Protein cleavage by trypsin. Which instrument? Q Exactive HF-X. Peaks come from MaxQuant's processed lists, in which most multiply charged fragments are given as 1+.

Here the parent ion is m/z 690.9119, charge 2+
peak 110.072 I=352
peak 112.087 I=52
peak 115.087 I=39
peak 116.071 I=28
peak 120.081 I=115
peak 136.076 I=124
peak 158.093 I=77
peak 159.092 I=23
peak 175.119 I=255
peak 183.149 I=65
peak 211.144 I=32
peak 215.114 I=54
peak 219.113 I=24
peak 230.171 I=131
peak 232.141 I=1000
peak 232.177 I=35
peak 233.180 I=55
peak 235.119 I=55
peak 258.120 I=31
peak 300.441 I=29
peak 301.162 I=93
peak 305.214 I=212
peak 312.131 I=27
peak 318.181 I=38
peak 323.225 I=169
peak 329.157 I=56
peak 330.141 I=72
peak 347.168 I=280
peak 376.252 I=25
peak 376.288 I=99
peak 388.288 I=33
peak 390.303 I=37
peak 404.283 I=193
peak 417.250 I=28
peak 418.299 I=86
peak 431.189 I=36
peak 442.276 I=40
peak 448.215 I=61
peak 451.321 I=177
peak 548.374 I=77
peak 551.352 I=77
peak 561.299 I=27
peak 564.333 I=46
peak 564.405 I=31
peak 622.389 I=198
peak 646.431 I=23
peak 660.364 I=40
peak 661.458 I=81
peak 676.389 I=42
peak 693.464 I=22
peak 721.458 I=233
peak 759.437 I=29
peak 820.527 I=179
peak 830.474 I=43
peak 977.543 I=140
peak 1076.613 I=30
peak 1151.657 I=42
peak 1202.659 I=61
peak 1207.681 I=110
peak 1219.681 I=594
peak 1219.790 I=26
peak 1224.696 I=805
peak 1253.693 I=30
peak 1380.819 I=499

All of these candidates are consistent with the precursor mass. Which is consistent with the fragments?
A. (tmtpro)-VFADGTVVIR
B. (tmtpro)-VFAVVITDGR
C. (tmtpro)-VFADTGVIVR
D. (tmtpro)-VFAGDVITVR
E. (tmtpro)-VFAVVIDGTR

It is B, (tmtpro)-VFAVVITDGR. How many b and y ions match? 7 for A, 14 for B, 7 for C, 7 for D and 12 for E.

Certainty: 99%
Marked peaks:
* 112.087 = imm R-NH3
* 120.081 = imm F
* 158.093 = y1-NH3+
* 175.119 = y1+
* 215.114 = y2-NH3+
* 219.113 = internal-FA
* 232.141 = y2+
* 305.214 = cleaved tag
* 318.181 = internal-FAV
* 329.157 = y3-H2O+
* 330.141 = y3-NH3+
* 347.168 = y3+
* 376.288 = a1+
* 404.283 = b1+
* 417.250 = internal-FAVV
* 431.189 = y4-NH3+
* 448.215 = y4+
* 551.352 = b2+
* 561.299 = y5+
* 622.389 = b3+
* 660.364 = y6+
* 693.464 = a4+
* 721.458 = b4+
* 759.437 = y7+
* 820.527 = b5+
* 830.474 = y8+
* 977.543 = y9+
* 1380.819 = precursor+